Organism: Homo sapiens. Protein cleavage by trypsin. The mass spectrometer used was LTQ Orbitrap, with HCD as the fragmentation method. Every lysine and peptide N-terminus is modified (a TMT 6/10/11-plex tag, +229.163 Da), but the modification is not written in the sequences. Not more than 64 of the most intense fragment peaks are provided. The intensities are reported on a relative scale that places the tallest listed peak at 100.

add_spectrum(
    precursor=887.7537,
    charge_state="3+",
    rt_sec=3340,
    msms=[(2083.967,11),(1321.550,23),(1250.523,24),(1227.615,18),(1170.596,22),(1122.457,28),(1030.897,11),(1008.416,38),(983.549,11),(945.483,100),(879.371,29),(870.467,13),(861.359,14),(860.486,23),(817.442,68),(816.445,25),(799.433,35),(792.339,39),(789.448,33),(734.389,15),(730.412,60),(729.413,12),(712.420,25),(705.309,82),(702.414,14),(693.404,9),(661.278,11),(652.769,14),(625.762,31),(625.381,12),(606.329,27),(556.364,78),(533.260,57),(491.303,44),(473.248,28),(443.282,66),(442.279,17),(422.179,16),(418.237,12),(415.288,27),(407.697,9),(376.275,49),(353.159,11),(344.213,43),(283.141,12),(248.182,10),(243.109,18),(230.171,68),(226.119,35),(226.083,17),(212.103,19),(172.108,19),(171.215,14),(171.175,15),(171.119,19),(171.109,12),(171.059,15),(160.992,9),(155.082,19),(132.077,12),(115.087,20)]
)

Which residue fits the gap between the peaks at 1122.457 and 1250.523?
That is a gap of 128.066, so it matches glutamine (Q) (residue mass 128.059).

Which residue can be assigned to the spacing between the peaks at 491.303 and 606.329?
It works out to 115.026, which fits aspartate (D) (residue mass 115.027).

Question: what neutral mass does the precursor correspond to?
By the relation M = (m/z − 1.00728) × 3, M is 2660.239 Da.

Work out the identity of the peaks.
{"y(1) +K": 376.28, "y(2) +D": 491.30, "y(3) +D": 606.33, "y(4) +Q": 734.39, "y(6) +PN": 945.48, "y(6)^2": 473.25, "y(8) +PQ": 1170.60, "y(9) +G": 1227.62, "b(2) +GM": 418.24, "b(3) +N(deam)": 533.26, "b(5) +GD": 705.31, "b(6) +S": 792.34, "b(7) +S": 879.37, "b(8) +E": 1008.42, "b(9) +N": 1122.46, "b(10) +Q": 1250.52, "b(11) +A": 1321.55, "b(7)-H2O": 861.36, "internal GPQ": 283.14, "intact tag": 230.17}

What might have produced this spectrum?
1) GMN(deam)GDSSENQALGPQPNQDDK - very strong